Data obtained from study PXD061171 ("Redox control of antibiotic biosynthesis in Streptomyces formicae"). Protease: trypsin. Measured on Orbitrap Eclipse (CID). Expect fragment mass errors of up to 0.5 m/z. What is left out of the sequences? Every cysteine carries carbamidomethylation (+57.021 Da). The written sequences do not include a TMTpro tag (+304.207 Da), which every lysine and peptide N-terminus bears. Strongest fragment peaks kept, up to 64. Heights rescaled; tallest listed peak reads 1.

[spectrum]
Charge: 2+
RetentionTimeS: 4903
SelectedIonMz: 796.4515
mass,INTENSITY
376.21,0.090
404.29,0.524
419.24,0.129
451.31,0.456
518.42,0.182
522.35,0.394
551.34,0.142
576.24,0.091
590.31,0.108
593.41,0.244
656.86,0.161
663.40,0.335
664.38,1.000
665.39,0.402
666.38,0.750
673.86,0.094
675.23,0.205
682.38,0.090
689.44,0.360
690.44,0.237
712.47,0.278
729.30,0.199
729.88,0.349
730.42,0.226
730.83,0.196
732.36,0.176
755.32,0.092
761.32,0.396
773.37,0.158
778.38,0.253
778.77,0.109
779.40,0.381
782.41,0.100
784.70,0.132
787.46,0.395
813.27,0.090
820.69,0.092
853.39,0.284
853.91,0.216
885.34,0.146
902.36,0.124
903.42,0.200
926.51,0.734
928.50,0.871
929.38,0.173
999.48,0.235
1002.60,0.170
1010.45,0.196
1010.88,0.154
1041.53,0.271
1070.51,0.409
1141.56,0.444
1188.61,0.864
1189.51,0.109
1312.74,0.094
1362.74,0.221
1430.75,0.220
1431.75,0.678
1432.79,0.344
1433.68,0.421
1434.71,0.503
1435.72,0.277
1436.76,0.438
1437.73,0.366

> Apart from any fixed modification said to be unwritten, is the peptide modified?
No.

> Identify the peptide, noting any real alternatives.
VFDFDAAAK, firm

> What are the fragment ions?
y1+ +K at 451.31, y2+ +A at 522.35, y3+ +A at 593.41, y4+ +A at 664.38, y5+ +D at 779.40, y6+ +F at 926.51, y7+ +D at 1041.53, y8+ +F at 1188.61, b1+ +V at 404.29, b2+ +F at 551.34, b3+ +D at 666.38, b5+ +FD at 928.50, b6+ +A at 999.48, b7+ +A at 1070.51, b8+ +A at 1141.56, a1+ at 376.21, parent-H2O++ at 787.46, y4+ isotope at 665.39, b5+ isotope at 929.38, y8+ isotope at 1189.51

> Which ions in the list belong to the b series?
b1, b2, b3, b5, b6, b7 and b8.

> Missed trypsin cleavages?
No site was missed.

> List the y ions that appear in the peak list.
y1, y2, y3, y4, y5, y6, y7 and y8.